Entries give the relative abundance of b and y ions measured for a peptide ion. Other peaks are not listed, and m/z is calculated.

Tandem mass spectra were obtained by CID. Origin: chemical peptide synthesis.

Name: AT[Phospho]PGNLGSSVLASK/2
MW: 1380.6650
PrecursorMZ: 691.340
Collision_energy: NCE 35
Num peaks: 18
234.145 2 y2
253.058 2 b2
305.182 3 y3
418.266 4 y4
517.334 3 y5
521.176 3 b5
565.314 100 y12++
604.366 2 y6
634.260 8 b6
655.821 3 y13++
748.420 13 y8
861.504 6 y9
865.345 6 b9
964.414 7 b10
975.547 2 y10
1129.621 7 y12
1148.535 2 b12
1235.567 2 b13

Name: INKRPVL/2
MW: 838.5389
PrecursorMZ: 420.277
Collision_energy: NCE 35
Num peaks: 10
228.134 16 b2
306.713 3 y5++
328.223 12 y3
354.729 28 b6++
363.735 100 y6++
484.324 19 y4
512.330 12 b4
612.419 53 y5
708.452 3 b6
726.462 12 y6

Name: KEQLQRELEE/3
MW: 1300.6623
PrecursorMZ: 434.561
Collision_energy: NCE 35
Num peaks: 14
129.576 2 b2++
148.060 13 y1
277.103 2 y2
314.177 5 b5++
386.203 6 b3
392.227 4 b6++
402.198 1 y6++
456.749 2 b7++
499.287 2 b4
513.291 17 b8++
519.230 3 y4
577.812 100 b9++
587.291 15 y9++
675.331 1 y5

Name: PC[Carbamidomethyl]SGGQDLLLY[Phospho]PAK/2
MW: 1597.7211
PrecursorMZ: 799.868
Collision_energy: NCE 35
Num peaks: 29
258.091 16 b2
315.203 65 y3
345.123 12 b3
402.144 7 b4
449.246 3 y7++
459.166 16 b5
506.759 12 y8++
558.232 100 y4
570.789 18 y9++
587.224 34 b6
599.299 9 y10++
627.810 6 y11++
671.316 65 y5
702.251 59 b7
751.341 44 y13++
784.400 97 y6
815.335 15 b8
897.485 63 y7
928.419 26 b9
1012.511 40 y8
1041.503 43 b10
1140.570 3 y9
1197.592 30 y10
1254.613 27 y11
1284.533 72 b11
1341.645 80 y12
1381.586 1 b12
1452.623 23 b13
1501.676 1 y13

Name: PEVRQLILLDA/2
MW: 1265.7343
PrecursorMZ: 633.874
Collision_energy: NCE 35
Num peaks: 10
318.166 8 y3
418.753 33 b7++
431.250 17 y4
475.295 75 b8++
531.837 75 b9++
589.351 100 b10++
723.415 17 b6
836.499 67 b7
949.583 58 b8
1062.667 8 b9

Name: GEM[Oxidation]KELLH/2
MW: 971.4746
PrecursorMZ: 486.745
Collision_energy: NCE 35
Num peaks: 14
156.077 32 y1
187.071 4 b2
269.161 10 y2
334.107 4 b3
382.245 8 y3
393.713 100 y6++
409.210 14 b7++
462.202 6 b4
511.287 10 y4
591.244 4 b5
639.382 18 y5
704.328 8 b6
786.418 8 y6
817.412 60 b7

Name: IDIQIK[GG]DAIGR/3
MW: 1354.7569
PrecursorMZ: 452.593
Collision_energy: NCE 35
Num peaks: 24
173.116 2 y3++
175.119 3 y1
229.118 27 b2
232.140 25 y2
266.148 2 y5++
342.202 10 b3
345.224 47 y3
387.217 95 y6++
413.245 11 b6++
416.262 28 y4
443.759 53 y7++
470.261 36 b4
506.277 6 b8++
507.788 16 y8++
531.289 70 y5
562.819 4 b9++
564.330 100 y9++
583.345 46 b5
591.330 3 b10++
621.844 72 y10++
773.426 3 y6
825.483 2 b6
886.510 2 y7
1011.547 3 b8

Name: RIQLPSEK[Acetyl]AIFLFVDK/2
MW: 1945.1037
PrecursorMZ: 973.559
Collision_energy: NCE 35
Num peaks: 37
361.208 15 y3
398.251 5 b3
476.779 2 y8++
497.788 6 b8++
508.277 38 y4
511.335 26 b4
533.306 30 b9++
589.848 38 b10++
608.388 8 b5
621.361 24 y5
626.353 3 y10++
663.382 43 b11++
695.420 5 b6
719.924 30 b12++
768.429 53 y6
774.937 2 y13++
793.459 26 b13++
824.462 24 b7
838.967 25 y14++
842.993 9 b14++
881.513 12 y7
895.509 1 y15++
900.506 6 b15++
952.550 11 y8
994.568 21 b8
1065.605 35 b9
1122.656 14 y9
1178.689 100 b10
1251.698 2 y10
1325.758 55 b11
1338.730 3 y11
1435.783 21 y12
1438.842 67 b12
1548.867 4 y13
1585.910 39 b13
1684.979 31 b14
1800.005 31 b15

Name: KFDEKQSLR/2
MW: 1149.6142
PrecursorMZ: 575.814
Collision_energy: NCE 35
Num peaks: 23
175.119 4 y1
260.624 2 b4++
276.171 5 b2
288.203 2 y2
316.198 2 y5++
375.235 13 y3
380.719 8 y6++
388.701 1 b6++
391.198 14 b3
432.217 2 b7++
438.233 9 y7++
488.759 1 b8++
503.294 29 y4
511.767 100 y8++
520.240 6 b4
631.389 25 y5
648.335 10 b5
760.431 36 y6
776.394 3 b6
863.426 2 b7
875.458 38 y7
976.510 8 b8
1022.527 32 y8

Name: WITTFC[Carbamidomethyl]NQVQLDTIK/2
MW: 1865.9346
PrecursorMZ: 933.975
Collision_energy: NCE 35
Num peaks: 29
300.171 6 b2
361.245 11 y3
401.218 9 b3
476.271 25 y4
502.266 3 b4
589.356 27 y5
609.811 3 y10++
649.334 8 b5
683.345 19 y11++
717.414 49 y6
733.869 4 y12++
784.393 61 y13++
809.365 4 b6
816.483 38 y7
840.935 4 y14++
923.408 1 b7
944.541 11 y8
1051.467 7 b8
1058.584 43 y9
1150.535 12 b9
1218.615 100 y10
1278.594 10 b10
1365.683 44 y11
1391.678 9 b11
1466.731 33 y12
1506.705 11 b12
1567.778 45 y13
1607.752 2 b13
1720.836 4 b14

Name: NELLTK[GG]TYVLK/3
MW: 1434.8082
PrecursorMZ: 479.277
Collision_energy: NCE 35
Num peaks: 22
147.113 4 y1
244.093 24 b2
260.197 10 y2
261.668 4 y4++
312.192 5 y5++
357.177 24 b3
359.265 18 y3
407.227 6 b6++
433.261 20 y6++
457.751 6 b7++
470.261 24 b4
483.785 4 y7++
522.329 26 y4
539.282 2 b8++
540.327 61 y8++
571.309 12 b5
588.817 23 b9++
596.869 100 y9++
623.376 41 y5
645.359 6 b10++
661.390 26 y10++
966.562 2 y7

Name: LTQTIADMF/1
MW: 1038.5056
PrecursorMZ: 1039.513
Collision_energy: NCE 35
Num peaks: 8
444.245 4 b4
557.329 20 b5
596.275 5 y5
628.366 11 b6
697.323 10 y6
743.393 44 b7
825.381 7 y7
874.434 100 b8